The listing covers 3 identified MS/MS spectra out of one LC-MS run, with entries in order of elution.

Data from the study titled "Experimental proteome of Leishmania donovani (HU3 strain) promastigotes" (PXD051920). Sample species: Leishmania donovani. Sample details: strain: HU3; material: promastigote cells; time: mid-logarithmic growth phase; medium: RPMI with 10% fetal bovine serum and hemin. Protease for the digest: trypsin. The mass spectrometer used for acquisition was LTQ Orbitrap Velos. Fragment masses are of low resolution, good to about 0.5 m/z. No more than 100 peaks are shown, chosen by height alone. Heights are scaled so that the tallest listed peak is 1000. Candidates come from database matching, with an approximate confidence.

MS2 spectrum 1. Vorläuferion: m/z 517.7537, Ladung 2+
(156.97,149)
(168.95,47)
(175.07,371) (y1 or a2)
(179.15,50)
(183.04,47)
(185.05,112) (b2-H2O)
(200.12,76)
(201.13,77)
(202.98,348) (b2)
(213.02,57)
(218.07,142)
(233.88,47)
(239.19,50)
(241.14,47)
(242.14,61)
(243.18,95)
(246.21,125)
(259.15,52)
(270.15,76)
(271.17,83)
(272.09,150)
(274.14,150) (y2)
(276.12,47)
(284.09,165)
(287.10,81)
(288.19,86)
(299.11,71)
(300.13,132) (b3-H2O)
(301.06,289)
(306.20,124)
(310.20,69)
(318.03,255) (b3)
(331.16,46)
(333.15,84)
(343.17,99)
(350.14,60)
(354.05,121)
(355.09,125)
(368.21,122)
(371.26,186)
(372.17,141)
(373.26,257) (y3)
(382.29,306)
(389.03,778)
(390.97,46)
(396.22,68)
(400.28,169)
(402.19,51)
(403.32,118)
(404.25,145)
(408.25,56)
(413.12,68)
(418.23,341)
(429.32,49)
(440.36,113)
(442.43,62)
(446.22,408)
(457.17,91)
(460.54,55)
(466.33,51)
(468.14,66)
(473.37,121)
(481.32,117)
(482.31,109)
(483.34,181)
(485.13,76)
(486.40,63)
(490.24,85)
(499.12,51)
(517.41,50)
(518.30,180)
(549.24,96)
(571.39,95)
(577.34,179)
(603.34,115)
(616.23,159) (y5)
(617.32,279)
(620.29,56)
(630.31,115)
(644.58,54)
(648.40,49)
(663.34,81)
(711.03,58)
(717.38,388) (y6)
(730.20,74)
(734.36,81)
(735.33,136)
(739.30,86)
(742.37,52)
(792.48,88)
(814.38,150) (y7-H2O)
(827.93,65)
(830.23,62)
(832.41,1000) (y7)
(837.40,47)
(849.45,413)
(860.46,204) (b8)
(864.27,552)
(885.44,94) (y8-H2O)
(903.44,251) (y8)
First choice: MADTDQVVR [99%]

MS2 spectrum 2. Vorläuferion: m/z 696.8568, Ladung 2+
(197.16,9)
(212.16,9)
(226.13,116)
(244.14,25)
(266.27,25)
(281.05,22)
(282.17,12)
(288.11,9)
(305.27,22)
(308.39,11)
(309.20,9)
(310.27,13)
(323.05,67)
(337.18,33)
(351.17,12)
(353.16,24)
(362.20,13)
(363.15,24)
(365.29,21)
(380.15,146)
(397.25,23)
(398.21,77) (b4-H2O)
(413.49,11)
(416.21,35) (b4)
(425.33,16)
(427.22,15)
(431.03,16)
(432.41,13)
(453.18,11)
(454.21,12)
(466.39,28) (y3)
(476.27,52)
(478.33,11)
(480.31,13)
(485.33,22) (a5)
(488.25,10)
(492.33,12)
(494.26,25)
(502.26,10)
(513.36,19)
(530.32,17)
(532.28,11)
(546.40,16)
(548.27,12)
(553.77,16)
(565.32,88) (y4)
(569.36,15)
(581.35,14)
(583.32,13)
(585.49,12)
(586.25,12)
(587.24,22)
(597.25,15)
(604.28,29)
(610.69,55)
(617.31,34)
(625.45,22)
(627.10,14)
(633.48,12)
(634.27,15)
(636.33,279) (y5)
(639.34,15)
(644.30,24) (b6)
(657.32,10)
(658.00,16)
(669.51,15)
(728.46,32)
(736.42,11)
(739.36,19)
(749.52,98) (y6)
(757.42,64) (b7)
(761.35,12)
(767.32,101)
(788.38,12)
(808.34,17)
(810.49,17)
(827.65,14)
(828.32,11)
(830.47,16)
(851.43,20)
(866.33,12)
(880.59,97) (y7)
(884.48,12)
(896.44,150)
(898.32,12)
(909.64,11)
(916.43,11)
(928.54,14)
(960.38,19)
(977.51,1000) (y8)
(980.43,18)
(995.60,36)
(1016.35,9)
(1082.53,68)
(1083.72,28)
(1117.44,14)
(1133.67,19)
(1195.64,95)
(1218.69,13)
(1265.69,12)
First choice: GDDKPMIAVQYR [99%]

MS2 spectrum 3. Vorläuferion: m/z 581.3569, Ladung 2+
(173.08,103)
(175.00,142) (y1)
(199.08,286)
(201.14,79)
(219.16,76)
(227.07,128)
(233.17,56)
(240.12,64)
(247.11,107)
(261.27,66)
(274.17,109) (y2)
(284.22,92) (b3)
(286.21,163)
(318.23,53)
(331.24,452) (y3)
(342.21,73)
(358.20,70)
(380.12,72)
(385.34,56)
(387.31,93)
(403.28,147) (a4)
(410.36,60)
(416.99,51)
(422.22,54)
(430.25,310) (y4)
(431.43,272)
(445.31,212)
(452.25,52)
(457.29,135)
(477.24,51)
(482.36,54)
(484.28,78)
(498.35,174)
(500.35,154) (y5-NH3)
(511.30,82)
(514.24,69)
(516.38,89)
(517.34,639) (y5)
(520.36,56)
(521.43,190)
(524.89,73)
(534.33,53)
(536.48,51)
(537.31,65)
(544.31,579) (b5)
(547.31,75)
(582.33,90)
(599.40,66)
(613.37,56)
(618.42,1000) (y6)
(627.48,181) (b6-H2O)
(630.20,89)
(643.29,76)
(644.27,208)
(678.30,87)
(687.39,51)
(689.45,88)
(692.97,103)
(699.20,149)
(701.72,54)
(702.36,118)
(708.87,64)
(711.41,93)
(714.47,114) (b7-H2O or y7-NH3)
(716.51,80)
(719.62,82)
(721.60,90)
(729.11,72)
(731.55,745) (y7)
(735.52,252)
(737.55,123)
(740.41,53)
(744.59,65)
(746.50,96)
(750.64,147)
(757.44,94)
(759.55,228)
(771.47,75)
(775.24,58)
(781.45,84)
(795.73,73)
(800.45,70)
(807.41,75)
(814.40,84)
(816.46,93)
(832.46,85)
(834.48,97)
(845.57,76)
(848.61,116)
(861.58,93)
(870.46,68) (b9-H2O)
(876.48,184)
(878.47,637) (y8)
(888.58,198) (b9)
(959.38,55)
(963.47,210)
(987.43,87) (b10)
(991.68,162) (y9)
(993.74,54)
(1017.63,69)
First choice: VALFLTSVGVR [99%]